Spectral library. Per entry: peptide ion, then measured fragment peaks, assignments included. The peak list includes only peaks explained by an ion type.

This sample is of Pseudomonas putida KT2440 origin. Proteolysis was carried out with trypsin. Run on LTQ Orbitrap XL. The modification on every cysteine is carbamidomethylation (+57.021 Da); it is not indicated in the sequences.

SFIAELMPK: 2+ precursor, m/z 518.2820
moz = 84.081; int = 19; label = imm(K-NH3)
moz = 86.097; int = 628; label = imm(L/I)
moz = 120.081; int = 212; label = imm(F)
moz = 129.102; int = 109; label = y1-H2O+
moz = 147.113; int = 92; label = y1+
moz = 207.113; int = 1000; label = a2+
moz = 235.108; int = 318; label = b2+
moz = 244.166; int = 450; label = y2+
moz = 314.172; int = 106; label = internal IAE
moz = 375.205; int = 18; label = y3+
moz = 617.336; int = 19; label = y5+
moz = 688.370; int = 251; label = y6+
moz = 801.461; int = 260; label = y7+
ID confidence: 0.99

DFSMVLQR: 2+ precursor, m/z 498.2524
moz = 72.081; int = 25; label = imm(V)
moz = 86.097; int = 637; label = imm(L/I)
moz = 120.081; int = 458; label = imm(F)
moz = 175.118; int = 172; label = y1+
moz = 235.107; int = 1000; label = a2+
moz = 263.101; int = 167; label = b2+
moz = 332.124; int = 92; label = b3-H2O+
moz = 416.262; int = 179; label = y3+
moz = 515.329; int = 233; label = y4+
moz = 646.365; int = 161; label = y5+
moz = 733.399; int = 542; label = y6+
ID confidence: 0.99